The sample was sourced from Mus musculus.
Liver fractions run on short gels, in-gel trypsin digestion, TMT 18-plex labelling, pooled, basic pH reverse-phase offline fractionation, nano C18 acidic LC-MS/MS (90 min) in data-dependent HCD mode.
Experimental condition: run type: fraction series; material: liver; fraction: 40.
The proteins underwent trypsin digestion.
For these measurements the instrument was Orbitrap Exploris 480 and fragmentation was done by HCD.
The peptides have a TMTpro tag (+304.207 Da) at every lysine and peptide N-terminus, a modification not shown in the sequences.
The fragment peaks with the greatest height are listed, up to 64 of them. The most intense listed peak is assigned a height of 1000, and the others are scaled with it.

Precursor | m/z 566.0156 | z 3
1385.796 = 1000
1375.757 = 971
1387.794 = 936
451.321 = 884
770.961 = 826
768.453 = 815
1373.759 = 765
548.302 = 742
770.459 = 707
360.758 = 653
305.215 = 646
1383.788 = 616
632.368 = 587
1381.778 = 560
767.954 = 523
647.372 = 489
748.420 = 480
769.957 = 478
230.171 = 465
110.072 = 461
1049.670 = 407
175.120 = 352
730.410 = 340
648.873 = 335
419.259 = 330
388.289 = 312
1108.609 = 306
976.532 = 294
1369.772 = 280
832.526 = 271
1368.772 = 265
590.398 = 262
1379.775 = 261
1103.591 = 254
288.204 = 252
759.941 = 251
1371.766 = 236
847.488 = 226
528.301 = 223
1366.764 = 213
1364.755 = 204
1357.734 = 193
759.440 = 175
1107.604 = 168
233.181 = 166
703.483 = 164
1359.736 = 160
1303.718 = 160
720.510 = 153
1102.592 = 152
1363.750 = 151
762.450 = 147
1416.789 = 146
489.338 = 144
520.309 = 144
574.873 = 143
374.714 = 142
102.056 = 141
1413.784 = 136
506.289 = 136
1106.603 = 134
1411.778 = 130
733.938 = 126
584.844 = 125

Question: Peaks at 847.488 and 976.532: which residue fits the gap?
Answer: Subtraction gives 129.044, which matches the residue mass of glutamate (E) (129.043).

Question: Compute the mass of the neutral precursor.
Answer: The neutral mass is 1695.025 Da, from (m/z − 1.00728) × 3.

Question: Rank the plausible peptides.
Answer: {"NEVTVELRK": "secure"}

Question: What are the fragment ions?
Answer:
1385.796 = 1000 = ?
1375.757 = 971 = ?
1387.794 = 936 = ?
451.321 = 884 = y1
770.961 = 826 = ?
768.453 = 815 = ?
1373.759 = 765 = ?
548.302 = 742 = b2
770.459 = 707 = ?
360.758 = 653 = y3++
305.215 = 646 = whole tag
1383.788 = 616 = ?
632.368 = 587 = ?
1381.778 = 560 = ?
767.954 = 523 = ?
647.372 = 489 = b3
748.420 = 480 = b4
769.957 = 478 = ?
230.171 = 465 = ?
110.072 = 461 = ?
1049.670 = 407 = y6
175.120 = 352 = ?
730.410 = 340 = b4-H2O
648.873 = 335 = ?
419.259 = 330 = b1
388.289 = 312 = ?
1108.609 = 306 = ?
976.532 = 294 = b6
1369.772 = 280 = ?
832.526 = 271 = y4-NH3
1368.772 = 265 = ?
590.398 = 262 = y2-NH3
1379.775 = 261 = ?
1103.591 = 254 = ?
288.204 = 252 = ?
759.941 = 251 = ?
1371.766 = 236 = ?
847.488 = 226 = b5
528.301 = 223 = ?
1366.764 = 213 = ?
1364.755 = 204 = ?
1357.734 = 193 = ?
759.440 = 175 = ?
1107.604 = 168 = ?
233.181 = 166 = ?
703.483 = 164 = y3-NH3
1359.736 = 160 = ?
1303.718 = 160 = ?
720.510 = 153 = y3
1102.592 = 152 = ?
1363.750 = 151 = ?
762.450 = 147 = ?
1416.789 = 146 = ?
489.338 = 144 = ?
520.309 = 144 = a2
574.873 = 143 = y7++
374.714 = 142 = ?
102.056 = 141 = imm(E)
1413.784 = 136 = ?
506.289 = 136 = ?
1106.603 = 134 = ?
1411.778 = 130 = ?
733.938 = 126 = ?
584.844 = 125 = ?

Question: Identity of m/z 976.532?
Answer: The peak at m/z 976.532 is assigned to b6, which represents the first 6 residues (NEVTVE), charge 1+.

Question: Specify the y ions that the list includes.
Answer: y1, y3, y6 and y7.

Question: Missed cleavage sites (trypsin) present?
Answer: It contains 1, located after R8.